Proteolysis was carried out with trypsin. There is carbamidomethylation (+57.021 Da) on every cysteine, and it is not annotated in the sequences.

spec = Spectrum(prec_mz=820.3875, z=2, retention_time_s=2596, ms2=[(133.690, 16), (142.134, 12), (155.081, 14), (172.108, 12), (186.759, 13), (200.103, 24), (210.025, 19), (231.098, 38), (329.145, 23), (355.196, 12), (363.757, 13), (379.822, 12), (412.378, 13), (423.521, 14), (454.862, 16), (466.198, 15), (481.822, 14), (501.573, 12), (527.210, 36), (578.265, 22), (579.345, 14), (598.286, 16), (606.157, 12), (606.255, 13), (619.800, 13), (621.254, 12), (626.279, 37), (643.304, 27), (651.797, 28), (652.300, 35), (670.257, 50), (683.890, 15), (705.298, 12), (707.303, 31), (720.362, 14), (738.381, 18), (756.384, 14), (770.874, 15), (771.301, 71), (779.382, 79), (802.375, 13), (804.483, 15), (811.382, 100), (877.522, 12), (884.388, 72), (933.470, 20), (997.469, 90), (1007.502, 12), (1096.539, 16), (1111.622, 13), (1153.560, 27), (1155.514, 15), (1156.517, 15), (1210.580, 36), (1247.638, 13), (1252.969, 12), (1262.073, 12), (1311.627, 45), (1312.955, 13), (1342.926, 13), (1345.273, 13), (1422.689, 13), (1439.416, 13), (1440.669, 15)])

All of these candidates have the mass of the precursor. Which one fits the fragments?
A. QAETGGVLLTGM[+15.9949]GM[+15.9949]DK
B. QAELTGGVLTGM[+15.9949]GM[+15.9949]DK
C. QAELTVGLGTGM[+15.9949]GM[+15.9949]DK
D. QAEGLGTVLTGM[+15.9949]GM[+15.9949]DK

It's A: QAETGGVLLTGM[+15.9949]GM[+15.9949]DK.

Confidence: 99%
Peak annotations: 172.108 is a2 | 200.103 is b2 | 231.098 is int(ET) | 329.145 is b3 | 466.198 is y4 | 527.210 is b6-NH3 | 606.255 is y6-CH4SO | 626.279 is b7-NH3 | 643.304 is b7 | 670.257 is y6 | 707.303 is y7-CH4SO | 738.381 is b8-H2O | 756.384 is b8 | 771.301 is y7 | 811.382 is prec-H2O²⁺ | 884.388 is y8 | 933.470 is y9-CH4SO | 997.469 is y9 | 1096.539 is y10 | 1153.560 is y11 | 1210.580 is y12 | 1311.627 is y13 | 1440.669 is y14